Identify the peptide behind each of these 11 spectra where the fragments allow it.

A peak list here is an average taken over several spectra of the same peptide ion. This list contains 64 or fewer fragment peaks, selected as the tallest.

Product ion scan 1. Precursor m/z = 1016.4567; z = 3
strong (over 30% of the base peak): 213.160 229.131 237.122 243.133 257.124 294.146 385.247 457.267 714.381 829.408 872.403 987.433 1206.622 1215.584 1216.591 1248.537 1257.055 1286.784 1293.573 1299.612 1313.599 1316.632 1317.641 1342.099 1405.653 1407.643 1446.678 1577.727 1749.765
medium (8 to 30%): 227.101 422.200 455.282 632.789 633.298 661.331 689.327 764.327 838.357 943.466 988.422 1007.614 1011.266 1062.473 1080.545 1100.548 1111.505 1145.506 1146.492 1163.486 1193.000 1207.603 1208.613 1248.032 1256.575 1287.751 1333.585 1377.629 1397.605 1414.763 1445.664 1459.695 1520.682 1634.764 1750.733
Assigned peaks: [(237.122, "y2"), (294.146, "y3"), (422.200, "y5"), (764.327, "y15++"), (872.403, "b7"), (987.433, "b8"), (1145.506, "b10"), (1405.653, "b12"), (1520.682, "b13"), (1634.764, "b14"), (1749.765, "b15"), (1193.000, "b21++"), (1257.055, "b22++"), (1313.599, "b23++"), (1342.099, "b24++"), (1377.629, "b25++"), (1293.573, "y24-H2O++"), (1062.473, "b19-H2O++"), (1248.032, "b22-H2O++"), (1248.537, "b22-NH3++"), (1333.585, "b24-NH3++"), (1397.605, "b26-NH3++"), (257.124, "internal-GAGA"), (988.422, "b8 iso1"), (1146.492, "b10 iso1")]
Top candidate: LGWSQYHDTGFIN(+0.98)NN(+0.98)GPTHENQLGAGAF (confidence 35%); or LGWSQYHDTGFINNN(+0.98)GPTHEN(+0.98)QLGAGAF (confidence 20%); or LGWSQYHDTGFINN(+0.98)N(+0.98)GPTHENQLGAGAF (confidence 20%); or LGWSQYHDTGFIN(+0.98)NNGPTHEN(+0.98)QLGAGAF (confidence 5%)

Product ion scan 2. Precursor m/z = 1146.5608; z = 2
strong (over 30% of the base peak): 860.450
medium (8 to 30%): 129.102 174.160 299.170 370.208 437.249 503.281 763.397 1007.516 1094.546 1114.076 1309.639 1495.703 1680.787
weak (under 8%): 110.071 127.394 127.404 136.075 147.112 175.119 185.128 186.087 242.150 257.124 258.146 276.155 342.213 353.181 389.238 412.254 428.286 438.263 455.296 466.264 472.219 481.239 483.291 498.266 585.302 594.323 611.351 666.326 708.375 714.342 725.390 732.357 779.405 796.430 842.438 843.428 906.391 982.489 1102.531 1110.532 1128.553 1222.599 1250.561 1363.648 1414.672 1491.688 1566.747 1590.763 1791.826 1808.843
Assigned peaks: [(147.112, "y1"), (276.155, "y2"), (389.238, "y3"), (503.281, "y4"), (763.397, "y6"), (860.450, "y7"), (1007.516, "y8"), (1094.546, "y9"), (1222.599, "y10"), (1309.639, "y11"), (1495.703, "y13"), (1566.747, "y14"), (185.128, "b2"), (299.170, "b3"), (370.208, "b4"), (483.291, "b5"), (611.351, "b6"), (129.102, "y1-H2O"), (258.146, "y2-H2O"), (842.438, "y7-H2O"), (843.428, "y7-NH3"), (1791.826, "y16-H2O"), (353.181, "b4-NH3"), (466.264, "b5-NH3"), (594.323, "b6-NH3"), (779.405, "b8-H2O"), (342.213, "a4"), (455.296, "a5"), (186.087, "internal-AN"), (242.150, "internal-LQ"), (257.124, "internal-ANA"), (472.219, "internal-PPYN"), (585.302, "internal-PPYNI"), (714.342, "internal-PPYNIE"), (136.075, "imm(Y)")]
Top candidate: LANALQN(+0.98)AGESQSFPPYNIEK (confidence 99%)

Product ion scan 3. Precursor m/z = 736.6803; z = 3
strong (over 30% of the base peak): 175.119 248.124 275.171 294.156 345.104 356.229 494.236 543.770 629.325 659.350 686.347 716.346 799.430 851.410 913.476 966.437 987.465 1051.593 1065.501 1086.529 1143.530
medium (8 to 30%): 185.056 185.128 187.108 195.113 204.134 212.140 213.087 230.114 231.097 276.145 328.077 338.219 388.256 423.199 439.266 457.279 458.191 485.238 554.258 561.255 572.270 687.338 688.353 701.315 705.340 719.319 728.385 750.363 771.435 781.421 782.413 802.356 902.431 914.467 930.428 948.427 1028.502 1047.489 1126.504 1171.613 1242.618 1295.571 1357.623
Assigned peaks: [(248.124, "y2"), (750.363, "y7"), (851.410, "y8"), (966.437, "y9"), (1065.501, "y10"), (1295.571, "y12"), (356.229, "b3"), (457.279, "b4"), (629.325, "b6"), (686.347, "b7"), (799.430, "b8"), (913.476, "b9"), (1028.502, "b10"), (1143.530, "b11"), (572.270, "b11++"), (1357.623, "b13"), (930.428, "b18++"), (230.114, "y2-H2O"), (231.097, "y2-NH3"), (948.427, "y9-H2O"), (1047.489, "y10-H2O"), (338.219, "b3-H2O"), (439.266, "b4-H2O"), (781.421, "b8-H2O"), (1126.504, "b11-NH3"), (771.435, "a8"), (345.104, "internal-NN(+0.98)D"), (458.191, "internal-INN(+0.98)D"), (782.413, "b8-H2O iso1"), (914.467, "b9 iso1")]
Top candidate: KVQTGDGINN(+0.98)DVDTKTDGTTQ (confidence 65%); or KVQTGDGIN(+0.98)NDVDTKTDGTTQ (confidence 30%)

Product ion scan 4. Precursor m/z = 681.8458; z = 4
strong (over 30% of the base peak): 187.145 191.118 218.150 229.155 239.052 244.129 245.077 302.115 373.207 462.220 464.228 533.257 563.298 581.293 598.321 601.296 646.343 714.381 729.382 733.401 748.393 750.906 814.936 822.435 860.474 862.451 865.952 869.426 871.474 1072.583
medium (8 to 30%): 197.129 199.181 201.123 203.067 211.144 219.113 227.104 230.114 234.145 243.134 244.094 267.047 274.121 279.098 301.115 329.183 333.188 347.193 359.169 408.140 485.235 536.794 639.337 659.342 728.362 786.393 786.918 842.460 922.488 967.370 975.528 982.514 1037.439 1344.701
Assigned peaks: [(218.150, "y2"), (347.193, "y3"), (462.220, "y4"), (533.257, "y5"), (646.343, "y6"), (860.474, "y8"), (485.235, "b5"), (598.321, "b6"), (201.123, "y2-NH3"), (329.183, "y3-H2O"), (729.382, "y7-H2O"), (842.460, "y8-H2O"), (581.293, "b6-NH3"), (728.362, "b7-NH3"), (301.115, "internal-NEG"), (408.140, "internal-YDE")]
Top candidate: LANEGIFTQQELYDELLTLADEAK (confidence 90%)

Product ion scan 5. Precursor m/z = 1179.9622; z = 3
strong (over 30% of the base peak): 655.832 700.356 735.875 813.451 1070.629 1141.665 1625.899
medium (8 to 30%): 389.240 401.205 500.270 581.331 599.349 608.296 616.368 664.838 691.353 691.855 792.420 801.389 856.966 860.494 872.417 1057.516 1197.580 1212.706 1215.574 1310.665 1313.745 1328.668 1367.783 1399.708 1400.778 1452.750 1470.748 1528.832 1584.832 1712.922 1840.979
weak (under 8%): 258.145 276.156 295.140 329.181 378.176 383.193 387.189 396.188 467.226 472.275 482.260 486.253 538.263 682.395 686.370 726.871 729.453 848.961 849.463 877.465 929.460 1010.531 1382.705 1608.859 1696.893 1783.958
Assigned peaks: [(276.156, "y2"), (389.240, "y3"), (616.368, "y5"), (729.453, "y6"), (860.494, "y7"), (1070.629, "y9"), (1141.665, "y10"), (1212.706, "y11"), (1313.745, "y12"), (1400.778, "y13"), (1528.832, "y15"), (1625.899, "y16"), (813.451, "y16++"), (1712.922, "y17"), (856.966, "y17++"), (1783.958, "y18"), (1840.979, "y19"), (401.205, "b4"), (500.270, "b5"), (599.349, "b6"), (686.370, "b7"), (801.389, "b8"), (929.460, "b9"), (1584.832, "b16"), (258.145, "y2-H2O"), (1608.859, "y16-NH3"), (383.193, "b4-H2O"), (482.260, "b5-H2O"), (581.331, "b6-H2O"), (1382.705, "b14-H2O"), (472.275, "a5"), (329.181, "internal-LGAS"), (387.189, "internal-GTEV"), (682.395, "internal-PIMLNL")]
Top candidate: LGTEVVSDQQ(+0.98)GTIAALLGASPGASTAAPIMLNLLEK (confidence 90%); or LGTEVVSDQ(+0.98)QGTIAALLGASPGASTAAPIMLNLLEK (confidence 10%)

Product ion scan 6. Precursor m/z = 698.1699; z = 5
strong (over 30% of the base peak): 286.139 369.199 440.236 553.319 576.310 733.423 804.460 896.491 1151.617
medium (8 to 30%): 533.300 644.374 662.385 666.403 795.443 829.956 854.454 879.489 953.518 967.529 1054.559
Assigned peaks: [(369.199, "y3"), (440.236, "y4"), (553.319, "y5"), (666.403, "y6"), (795.443, "y7"), (896.491, "y8"), (967.529, "y9"), (1054.559, "y10"), (1151.617, "y11"), (576.310, "y11++"), (662.385, "b6"), (733.423, "b7"), (804.460, "b8"), (644.374, "b6-H2O"), (286.139, "internal-GID")]
Top candidate: KVYLASAAPEIRFPNVYGIDMPSATELIAHGR (confidence 90%)

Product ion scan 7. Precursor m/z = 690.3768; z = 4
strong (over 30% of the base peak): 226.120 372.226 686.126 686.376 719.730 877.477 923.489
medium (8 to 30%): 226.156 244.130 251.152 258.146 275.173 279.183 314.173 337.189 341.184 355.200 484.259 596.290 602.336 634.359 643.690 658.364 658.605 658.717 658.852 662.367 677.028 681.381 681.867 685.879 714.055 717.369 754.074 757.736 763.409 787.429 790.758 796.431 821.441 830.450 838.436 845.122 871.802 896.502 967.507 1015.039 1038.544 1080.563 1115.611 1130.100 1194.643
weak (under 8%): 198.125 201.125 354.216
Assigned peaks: [(275.173, "y2"), (372.226, "y3"), (602.336, "y5"), (717.369, "y6"), (830.450, "y7"), (967.507, "y8"), (484.259, "y8++"), (1038.544, "y9"), (821.441, "y22+++"), (845.122, "y23+++"), (877.477, "y24+++"), (658.364, "y24++++"), (226.156, "b2"), (896.502, "b17++"), (643.690, "b18+++"), (681.381, "b19+++"), (719.730, "b20+++"), (763.409, "b21+++"), (796.431, "b22+++"), (258.146, "y2-NH3"), (354.216, "y3-H2O"), (355.200, "y3-NH3"), (279.183, "b3-H2O"), (681.867, "b13-H2O++"), (685.879, "p-H2O++++"), (686.126, "p-NH3++++"), (198.125, "internal-PQ-CO"), (226.120, "internal-PQ"), (244.130, "internal-ATA"), (251.152, "internal-HL"), (341.184, "internal-PATA"), (658.605, "y24++++ iso1"), (658.852, "y24++++ iso2"), (686.376, "p-NH3++++ iso1")]
Top candidate: KPATAGMENRKPVVLQAHLDMVPQK (confidence 99%)

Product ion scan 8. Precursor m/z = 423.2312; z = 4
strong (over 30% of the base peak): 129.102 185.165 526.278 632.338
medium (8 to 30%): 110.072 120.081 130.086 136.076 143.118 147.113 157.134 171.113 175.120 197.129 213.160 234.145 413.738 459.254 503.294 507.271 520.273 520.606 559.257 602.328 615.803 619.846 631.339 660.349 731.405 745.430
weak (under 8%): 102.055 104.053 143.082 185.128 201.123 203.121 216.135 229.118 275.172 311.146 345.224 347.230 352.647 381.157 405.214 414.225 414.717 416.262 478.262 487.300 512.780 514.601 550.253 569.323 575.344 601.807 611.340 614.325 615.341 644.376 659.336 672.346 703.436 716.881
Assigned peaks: [(147.113, "y1"), (234.145, "y2"), (347.230, "y3"), (575.344, "y5"), (703.436, "y6"), (619.846, "y12++"), (459.254, "y13+++"), (716.881, "y14++"), (478.262, "y14+++"), (507.271, "y15+++"), (526.278, "y16+++"), (171.113, "b2"), (615.803, "b13++"), (672.346, "b14++"), (129.102, "y1-H2O"), (130.086, "y1-NH3"), (216.135, "y2-H2O"), (611.340, "y12-NH3++"), (143.118, "a2"), (110.072, "imm(H)")]
Top candidate: LGSGHGGHNGLKDIISK (confidence 99%)

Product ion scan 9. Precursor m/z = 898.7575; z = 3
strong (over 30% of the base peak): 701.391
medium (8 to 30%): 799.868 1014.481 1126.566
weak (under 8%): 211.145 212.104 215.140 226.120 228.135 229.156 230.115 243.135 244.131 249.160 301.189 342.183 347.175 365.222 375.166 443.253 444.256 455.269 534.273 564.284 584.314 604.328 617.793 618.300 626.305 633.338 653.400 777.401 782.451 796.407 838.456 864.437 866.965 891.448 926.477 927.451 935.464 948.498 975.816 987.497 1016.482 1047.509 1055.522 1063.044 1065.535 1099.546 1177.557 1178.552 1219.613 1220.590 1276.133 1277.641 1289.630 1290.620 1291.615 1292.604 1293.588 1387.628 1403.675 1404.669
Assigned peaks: [(534.273, "y4"), (633.338, "y5"), (796.407, "y6"), (927.451, "y7"), (1014.481, "y8"), (1177.557, "y9"), (1291.615, "y10"), (1404.669, "y11"), (564.284, "b10++"), (1290.620, "b11"), (1403.675, "b12"), (1387.628, "y11-NH3"), (1292.604, "y10 iso1"), (1293.588, "y10 iso2")]
Top candidate: LALHEFTEN(+0.98)AYLNYSMYVIMDR (confidence 50%); or LALHEFTENAYLN(+0.98)YSMYVIMDR (confidence 40%)

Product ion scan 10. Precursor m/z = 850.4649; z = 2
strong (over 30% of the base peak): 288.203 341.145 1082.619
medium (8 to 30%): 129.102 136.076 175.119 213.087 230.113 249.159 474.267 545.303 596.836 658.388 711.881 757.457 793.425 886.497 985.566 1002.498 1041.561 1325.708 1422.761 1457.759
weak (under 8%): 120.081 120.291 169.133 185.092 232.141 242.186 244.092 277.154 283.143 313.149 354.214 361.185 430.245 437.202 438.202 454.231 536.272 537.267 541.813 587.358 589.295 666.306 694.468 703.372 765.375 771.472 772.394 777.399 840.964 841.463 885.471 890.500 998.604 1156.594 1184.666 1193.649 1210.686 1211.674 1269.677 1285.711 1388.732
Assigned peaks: [(175.119, "y1"), (232.141, "y2"), (361.185, "y3"), (474.267, "y4"), (658.388, "y6"), (771.472, "y7"), (242.186, "b2"), (1269.677, "y12-NH3"), (841.463, "p-H2O++")]
Top candidate: LKGN(+0.98)TGEN(+0.98)LLALLEGR (confidence 90%)

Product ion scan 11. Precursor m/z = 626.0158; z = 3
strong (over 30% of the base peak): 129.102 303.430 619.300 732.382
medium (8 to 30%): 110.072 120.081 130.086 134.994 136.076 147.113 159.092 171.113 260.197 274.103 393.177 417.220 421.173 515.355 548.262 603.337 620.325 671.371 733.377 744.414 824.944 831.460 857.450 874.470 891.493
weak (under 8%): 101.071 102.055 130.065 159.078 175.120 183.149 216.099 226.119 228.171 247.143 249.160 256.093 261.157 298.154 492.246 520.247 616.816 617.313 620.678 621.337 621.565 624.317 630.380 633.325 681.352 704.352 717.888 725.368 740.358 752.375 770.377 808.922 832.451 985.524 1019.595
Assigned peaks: [(147.113, "y1"), (260.197, "y2"), (515.355, "y5"), (630.380, "y6"), (744.414, "y7"), (891.493, "y8"), (1019.595, "y9"), (603.337, "y10++"), (824.944, "y14++"), (874.470, "y15++"), (228.171, "b2"), (671.371, "b6"), (857.450, "b7"), (681.352, "b11++"), (752.375, "b13++"), (808.922, "b14++"), (129.102, "y1-H2O"), (130.086, "y1-NH3"), (101.071, "imm(Q)"), (120.081, "imm(F)"), (159.092, "imm(W)")]
Top candidate: KVSQLDWKFNN(+0.98)AAIIK (confidence 85%); or KVSQLDWKFN(+0.98)NAAIIK (confidence 15%)

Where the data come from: The sample under study is from Escherichia coli. Fragmentation method: HCD.